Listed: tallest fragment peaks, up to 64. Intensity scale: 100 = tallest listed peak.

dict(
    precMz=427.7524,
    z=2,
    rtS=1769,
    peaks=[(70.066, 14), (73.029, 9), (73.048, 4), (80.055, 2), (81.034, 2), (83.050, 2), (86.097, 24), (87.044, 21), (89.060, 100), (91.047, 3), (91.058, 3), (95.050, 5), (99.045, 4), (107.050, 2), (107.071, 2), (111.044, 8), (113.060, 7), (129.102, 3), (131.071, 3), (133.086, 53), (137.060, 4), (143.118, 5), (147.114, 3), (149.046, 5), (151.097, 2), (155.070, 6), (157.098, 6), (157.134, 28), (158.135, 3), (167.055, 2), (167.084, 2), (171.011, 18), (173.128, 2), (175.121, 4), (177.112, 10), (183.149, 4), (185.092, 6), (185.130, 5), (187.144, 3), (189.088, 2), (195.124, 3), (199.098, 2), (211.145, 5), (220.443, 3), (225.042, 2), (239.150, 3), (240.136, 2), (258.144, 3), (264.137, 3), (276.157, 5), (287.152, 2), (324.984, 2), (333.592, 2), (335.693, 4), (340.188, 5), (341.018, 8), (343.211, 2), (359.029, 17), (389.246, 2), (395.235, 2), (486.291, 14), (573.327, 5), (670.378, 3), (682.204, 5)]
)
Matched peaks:
m/z 147.114: y1 +K
m/z 276.157: y2 +E
m/z 389.246: y3 +I
m/z 486.291: y4 +P
m/z 573.327: y5 +S
m/z 670.378: y6 +P
m/z 335.693: y6^2
m/z 185.130: b2 +AL
m/z 129.102: y1-H2O
m/z 258.144: y2-H2O
m/z 157.134: a2
m/z 340.188: int PIE
m/z 70.066: imm. P
m/z 86.097: imm. L/I
m/z 158.135: a2 isotope
Peptide: ALPSPIEK
Probability correct: 99%
PTMs: none
Elemental formula: C39H67N9O12
Bond coverage: 6 of 7
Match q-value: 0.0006
Neutral mass: 853.490 Da

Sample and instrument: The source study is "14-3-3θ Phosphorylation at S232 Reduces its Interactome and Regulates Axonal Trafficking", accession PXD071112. The sample analysed here came from Mus musculus. Recorded for this sample: material: cerebral cortex; genotype: Cre control; sex: female; time: 3 months of age; extract: anti-14-3-3θ immunoprecipitation. Proteolysis: trypsin. MS/MS on LTQ Orbitrap Velos, fragmentation by HCD.